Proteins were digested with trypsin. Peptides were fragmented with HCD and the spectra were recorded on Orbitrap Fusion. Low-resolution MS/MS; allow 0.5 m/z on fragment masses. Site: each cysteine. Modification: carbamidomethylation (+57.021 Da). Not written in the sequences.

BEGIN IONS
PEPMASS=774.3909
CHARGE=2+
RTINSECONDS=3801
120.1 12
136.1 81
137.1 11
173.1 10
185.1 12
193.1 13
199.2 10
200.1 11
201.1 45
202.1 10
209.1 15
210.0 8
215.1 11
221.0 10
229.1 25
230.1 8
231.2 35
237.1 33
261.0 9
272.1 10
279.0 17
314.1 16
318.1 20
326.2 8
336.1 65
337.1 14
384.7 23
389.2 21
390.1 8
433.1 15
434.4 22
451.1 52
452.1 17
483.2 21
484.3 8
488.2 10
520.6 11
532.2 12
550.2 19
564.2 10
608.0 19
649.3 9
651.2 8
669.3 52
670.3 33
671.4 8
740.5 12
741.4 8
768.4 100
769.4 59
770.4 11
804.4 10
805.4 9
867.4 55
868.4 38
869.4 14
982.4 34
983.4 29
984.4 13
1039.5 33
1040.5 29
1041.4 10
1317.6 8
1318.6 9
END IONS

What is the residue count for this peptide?
Peptide length = 14 residues.

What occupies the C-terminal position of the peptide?
Valine (V)

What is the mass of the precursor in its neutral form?
1546.767 Da, i.e. (m/z − 1.00728) × 2.

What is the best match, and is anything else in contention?
HVVFGEVVDGYDIV - 99%

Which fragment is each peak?
231.2 [y2]; 237.1 [b2]; 336.1 [b3]; 483.2 [b4]; 669.3 [b6]; 768.4 [b7]; 384.7 [b7 2+]; 867.4 [b8]; 434.4 [b8 2+]; 982.4 [b9]; 1039.5 [b10]; 1317.6 [b12]; 318.1 [b3-H2O]; 651.2 [b6-H2O]; 209.1 [a2]; 120.1 [imm. F]; 136.1 [imm. Y]; 484.3 [b4 isotope]; 769.4 [b7 isotope]; 868.4 [b8 isotope]

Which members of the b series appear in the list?
b2, b3, b4, b6, b7, b8, b9, b10 and b12.

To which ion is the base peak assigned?
m/z 768.4, ion b7, the first 7 residues (HVVFGEV), charge 1+.

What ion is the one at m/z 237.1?
You are looking at b2 at m/z 237.1, which corresponds to the first 2 residues (HV), charge 1+.

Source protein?
Peptidyl-prolyl cis-trans isomerase (CPR1, P14832), residues 124 to 137.